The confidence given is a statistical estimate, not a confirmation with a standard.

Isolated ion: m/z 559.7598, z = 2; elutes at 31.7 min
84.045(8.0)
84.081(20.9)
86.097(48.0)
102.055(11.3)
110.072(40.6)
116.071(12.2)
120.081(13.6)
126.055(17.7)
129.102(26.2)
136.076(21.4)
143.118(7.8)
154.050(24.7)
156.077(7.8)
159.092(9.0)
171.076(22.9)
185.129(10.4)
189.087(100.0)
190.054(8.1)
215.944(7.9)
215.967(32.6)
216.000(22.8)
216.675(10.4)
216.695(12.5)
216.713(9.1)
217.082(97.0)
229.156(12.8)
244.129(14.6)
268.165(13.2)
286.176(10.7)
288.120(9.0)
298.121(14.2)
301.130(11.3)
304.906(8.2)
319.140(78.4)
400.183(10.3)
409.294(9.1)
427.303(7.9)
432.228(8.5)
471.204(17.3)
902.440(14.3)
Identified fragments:
mz,ion
319.140,y2 +HY
432.228,y3 +I
902.440,y8
217.082,b2 +SE
288.120,b3 +A
301.130,y2-H2O
189.087,a2
185.129,int. AI
400.183,int. ADVN
84.045,imm(E-H2O)
86.097,imm(L/I)
102.055,imm(E)
110.072,imm(H)
136.076,imm(Y)
Top candidate: SEADVNAIHY, 90%
Modified residues: none | Precursor error: +0.9 ppm | Protein match: Uncharacterized protein (HERILL_LOCUS7955, A0A7R8UQI8) | Location: 702-711 | Observed mass: 1117.505 Da | Residues whose order the peaks leave open: S1-E2, D4-A7, H9-Y10

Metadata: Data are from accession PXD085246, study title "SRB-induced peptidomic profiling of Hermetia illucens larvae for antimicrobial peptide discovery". The biological source of the sample is Hermetia illucens. Conditions of this sample: material: whole larvae; time: fifth-instar larvae, 24 h after challenge; treatment: untreated control; extract: 8 M urea lysate, ultrafiltration filtrate (peptides). There was no protease digestion in this experiment. The instrument was Q Exactive HF-X, and the fragmentation method was HCD.